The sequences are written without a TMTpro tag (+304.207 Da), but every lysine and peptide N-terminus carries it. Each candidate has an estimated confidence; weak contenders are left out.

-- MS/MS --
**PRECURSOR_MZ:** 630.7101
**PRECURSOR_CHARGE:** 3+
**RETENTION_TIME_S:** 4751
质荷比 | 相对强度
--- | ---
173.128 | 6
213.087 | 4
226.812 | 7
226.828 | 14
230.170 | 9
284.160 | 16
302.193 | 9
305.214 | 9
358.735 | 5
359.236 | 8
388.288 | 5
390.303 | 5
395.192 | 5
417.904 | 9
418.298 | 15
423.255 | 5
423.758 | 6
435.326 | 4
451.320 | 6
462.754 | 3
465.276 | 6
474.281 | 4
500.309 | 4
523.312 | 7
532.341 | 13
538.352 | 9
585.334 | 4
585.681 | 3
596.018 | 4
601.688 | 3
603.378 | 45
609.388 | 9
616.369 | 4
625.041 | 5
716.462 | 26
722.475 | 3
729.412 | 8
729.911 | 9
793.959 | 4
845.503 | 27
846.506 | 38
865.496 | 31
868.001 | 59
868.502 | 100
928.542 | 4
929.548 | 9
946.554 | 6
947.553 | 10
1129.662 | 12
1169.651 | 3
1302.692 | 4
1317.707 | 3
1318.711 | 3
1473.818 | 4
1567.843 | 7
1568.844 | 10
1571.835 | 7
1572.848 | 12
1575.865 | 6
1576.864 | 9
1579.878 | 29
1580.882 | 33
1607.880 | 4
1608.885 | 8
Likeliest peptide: no peptide assigned

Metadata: Peptides were produced with trypsin as the protease. Note that the instrument was Orbitrap Fusion Lumos.